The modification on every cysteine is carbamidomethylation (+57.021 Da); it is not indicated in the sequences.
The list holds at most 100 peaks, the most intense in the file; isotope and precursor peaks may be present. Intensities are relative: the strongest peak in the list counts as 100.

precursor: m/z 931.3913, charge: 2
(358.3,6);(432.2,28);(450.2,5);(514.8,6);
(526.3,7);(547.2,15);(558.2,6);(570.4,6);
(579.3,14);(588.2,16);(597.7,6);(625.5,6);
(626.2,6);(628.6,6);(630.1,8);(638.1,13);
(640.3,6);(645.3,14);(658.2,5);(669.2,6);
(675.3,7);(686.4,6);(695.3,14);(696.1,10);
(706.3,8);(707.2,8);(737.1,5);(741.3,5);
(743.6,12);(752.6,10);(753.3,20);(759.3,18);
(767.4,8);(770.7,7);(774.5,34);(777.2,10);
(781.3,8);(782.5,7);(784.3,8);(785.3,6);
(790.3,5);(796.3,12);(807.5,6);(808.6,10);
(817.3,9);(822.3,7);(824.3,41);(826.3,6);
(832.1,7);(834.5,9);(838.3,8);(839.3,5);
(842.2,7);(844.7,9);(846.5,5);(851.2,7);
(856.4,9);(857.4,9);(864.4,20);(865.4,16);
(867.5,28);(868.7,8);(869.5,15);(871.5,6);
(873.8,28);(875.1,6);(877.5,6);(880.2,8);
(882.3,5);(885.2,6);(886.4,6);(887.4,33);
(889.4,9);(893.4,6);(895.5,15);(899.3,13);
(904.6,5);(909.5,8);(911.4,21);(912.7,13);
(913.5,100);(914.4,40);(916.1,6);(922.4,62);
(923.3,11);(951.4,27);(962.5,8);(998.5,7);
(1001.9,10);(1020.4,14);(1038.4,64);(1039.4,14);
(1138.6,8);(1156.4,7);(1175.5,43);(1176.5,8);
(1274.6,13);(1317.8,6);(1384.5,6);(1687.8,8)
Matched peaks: y6 706.3 | y7 +A 777.2 | y8 +S 864.4 | y9 +S 951.4 | y10 +S 1038.4 | y11 +H 1175.5 | y12 +V 1274.6 | y12++ 638.1 | y13++ +D 695.3 | y14++ +D 753.3 | y15++ +E 817.3 | y16++ +L 873.8 | b3 +DLE 358.3 | b5 +DD 588.2 | b7 +VH 824.3 | b8 +S 911.4 | b9 +S 998.5 | b11 +SA 1156.4 | b13 +NN 1384.5 | b16 +TSD 1687.8 | y7-H2O 759.3 | y8-H2O 846.5 | y10-H2O 1020.4 | b6-H2O 669.2 | b8-H2O 893.4 | b11-H2O 1138.6 | a7 796.3 | precursor-H2O++ 922.4 | y10 iso1 1039.4 | y11 iso1 1176.5
Assignment: DLEDDVHSSSANNTSDR
Probability: 99%
Elemental formula: C71H112N24O35
Monoisotopic mass: 1860.7722 Da
Error: -2.2 ppm
Cleavages seen: 13 of 16
Specificity: one end was not made by the enzyme
Order not fixed by the main ion series: T14-D16

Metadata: Synthetic tryptic peptides representing human proteins were made in pools of about 1,000 peptides and measured by LC-MS/MS. Runs differ by peptide pool and by fragmentation method (HCD, CID, ETD, EThCD), to build a spectral library for deep-learning spectrum prediction. MS/MS on Orbitrap Fusion ETD, fragmentation by CID. Fragment m/z values are accurate only to about 0.5. Sample: chemically synthesised peptides.